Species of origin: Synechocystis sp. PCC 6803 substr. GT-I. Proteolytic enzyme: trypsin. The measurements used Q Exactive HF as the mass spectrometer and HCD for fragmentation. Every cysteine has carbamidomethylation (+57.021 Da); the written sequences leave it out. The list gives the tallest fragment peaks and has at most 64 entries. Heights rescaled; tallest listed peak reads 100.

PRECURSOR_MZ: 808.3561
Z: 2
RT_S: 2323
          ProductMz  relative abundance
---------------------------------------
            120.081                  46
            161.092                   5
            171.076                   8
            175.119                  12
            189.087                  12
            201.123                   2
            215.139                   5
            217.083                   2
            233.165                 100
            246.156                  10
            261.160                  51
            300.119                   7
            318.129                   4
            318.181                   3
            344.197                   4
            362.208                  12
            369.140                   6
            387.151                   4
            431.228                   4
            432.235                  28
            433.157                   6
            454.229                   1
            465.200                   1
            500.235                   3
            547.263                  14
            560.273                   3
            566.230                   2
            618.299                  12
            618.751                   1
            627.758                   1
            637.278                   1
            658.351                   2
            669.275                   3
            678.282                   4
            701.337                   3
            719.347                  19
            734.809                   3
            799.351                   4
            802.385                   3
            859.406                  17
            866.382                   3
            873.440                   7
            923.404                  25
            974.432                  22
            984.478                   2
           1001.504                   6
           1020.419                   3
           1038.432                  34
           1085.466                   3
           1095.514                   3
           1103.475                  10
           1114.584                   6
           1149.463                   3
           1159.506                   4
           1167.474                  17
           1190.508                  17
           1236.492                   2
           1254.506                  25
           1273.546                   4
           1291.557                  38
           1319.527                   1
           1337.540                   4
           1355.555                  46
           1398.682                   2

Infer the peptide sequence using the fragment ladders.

Precursor m/z = 808.3561, charge = 2+, neutral mass = 1614.698 Da.

The y series is read from the C-terminus and starts from water plus a proton (19.018):
y1 175.119: +156.101 = R
y2 246.156: +71.037 = A
y3 432.235: +186.079 = W
y4 547.263: +115.028 = D
y5 618.299: +71.036 = A
y6 719.347: +101.048 = T
y7 866.382: +147.035 = M(+15.99)
y8 923.404: +57.022 = G
y9 1038.432: +115.028 = D
y10 1167.474: +129.042 = E
y11 1254.506: +87.032 = S
y12 1355.555: +101.049 = T
Last y ion to whole peptide (MH+): 260.15 = perhaps F + L/I (order unknown)

Reading the b ions from the N-terminus, with a proton (1.007) as the start:
b2 261.160: +260.153 = perhaps F + L/I (order unknown)
b3 362.208: +101.048 = T

What the steps support is {260.153}TSEDGM(+15.99)TADWAR; they leave the rest open.

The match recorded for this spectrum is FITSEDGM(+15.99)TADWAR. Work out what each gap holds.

FI weighs 260.152, for the gap of 260.153.
Total: 1614.698 Da calculated, 1614.698 Da from the precursor.

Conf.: near certain, 99%
Ion assignments: immonium F at 120.08, TS-CO internal at 161.09, TS-H2O internal at 171.08, y1 at 175.12, TS internal at 189.09, IT internal at 215.14, SE internal at 217.08, a2 at 233.17, y2 at 246.16, b2 at 261.16, TSE-H2O internal at 300.12, TSE internal at 318.13, b3-H2O at 344.20, b3 at 362.21, b4-H2O at 431.23, y3 at 432.24, TSED internal at 433.16, y4 at 547.26, b5-H2O at 560.27, y5 at 618.30, y11-H2O^2 at 618.75, y11^2 at 627.76, y12-H2O^2 at 669.28, y12^2 at 678.28, y6-H2O at 701.34, y6 at 719.35, parent-H2O^2 at 799.35, y7-CH4SO at 802.39, y8-CH4SO at 859.41, y7 at 866.38, y8 at 923.40, y9-CH4SO at 974.43, y9-H2O at 1020.42, y9 at 1038.43, y10-CH4SO at 1103.48, y10-H2O at 1149.46, y10 at 1167.47, y11-CH4SO at 1190.51, y11-H2O at 1236.49, y11 at 1254.51, y12-CH4SO at 1291.56, y12-H2O at 1337.54, y12 at 1355.56